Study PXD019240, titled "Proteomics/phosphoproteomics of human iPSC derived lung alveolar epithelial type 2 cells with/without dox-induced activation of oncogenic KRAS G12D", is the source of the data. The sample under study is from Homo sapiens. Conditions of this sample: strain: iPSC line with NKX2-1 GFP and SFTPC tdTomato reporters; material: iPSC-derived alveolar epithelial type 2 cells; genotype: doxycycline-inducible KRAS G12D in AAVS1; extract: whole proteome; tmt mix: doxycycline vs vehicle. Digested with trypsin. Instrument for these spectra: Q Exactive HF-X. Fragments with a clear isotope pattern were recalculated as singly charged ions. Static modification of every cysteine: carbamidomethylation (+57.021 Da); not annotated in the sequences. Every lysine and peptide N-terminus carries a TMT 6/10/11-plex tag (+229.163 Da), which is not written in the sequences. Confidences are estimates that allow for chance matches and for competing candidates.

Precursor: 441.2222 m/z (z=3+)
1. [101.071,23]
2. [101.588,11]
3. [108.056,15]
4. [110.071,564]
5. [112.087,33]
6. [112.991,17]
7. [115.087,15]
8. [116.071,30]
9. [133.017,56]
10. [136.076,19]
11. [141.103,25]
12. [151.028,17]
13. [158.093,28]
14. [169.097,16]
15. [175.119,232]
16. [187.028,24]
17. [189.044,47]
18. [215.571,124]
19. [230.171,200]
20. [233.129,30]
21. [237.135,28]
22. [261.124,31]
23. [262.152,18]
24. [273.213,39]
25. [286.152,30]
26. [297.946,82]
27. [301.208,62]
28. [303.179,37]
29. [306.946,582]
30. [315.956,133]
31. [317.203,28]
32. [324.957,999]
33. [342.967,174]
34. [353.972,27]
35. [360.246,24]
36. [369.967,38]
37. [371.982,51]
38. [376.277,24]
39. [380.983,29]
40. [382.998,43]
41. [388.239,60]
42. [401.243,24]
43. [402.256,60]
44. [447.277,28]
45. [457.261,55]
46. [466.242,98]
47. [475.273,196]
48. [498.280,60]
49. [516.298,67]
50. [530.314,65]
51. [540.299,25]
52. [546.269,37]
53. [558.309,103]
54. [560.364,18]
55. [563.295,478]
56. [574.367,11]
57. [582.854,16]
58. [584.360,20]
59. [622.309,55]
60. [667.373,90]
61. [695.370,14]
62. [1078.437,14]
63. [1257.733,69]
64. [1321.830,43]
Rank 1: SASM(ox)HPYQR
Estimated confidence: 99%
Calculated monoisotopic mass: 1320.6448 Da | Precursor mass error: +0.0 ppm | Intensity explained: 41% | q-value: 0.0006 | Protein's organism: Homo sapiens | Precursor neutral mass: 1320.645 Da | Order not fixed by the main ion series: none
Fragment matches:
m/z 101.071: Imm-Q
m/z 110.071: Imm-H
m/z 112.087: Imm-R-NH3
m/z 136.076: Imm-Y
m/z 158.093: y1-NH3
m/z 175.119: y1
m/z 230.171: cleaved tag
m/z 286.152: y2-NH3
m/z 303.179: y2
m/z 317.203: b1
m/z 360.246: a2
m/z 388.239: b2
m/z 447.277: a3
m/z 457.261: b3-H2O
m/z 466.242: y3
m/z 475.273: b3
m/z 546.269: y4-NH3
m/z 558.309: b4-CH4SO
m/z 563.295: y4
m/z 622.309: b4
m/z 695.370: b5-CH4SO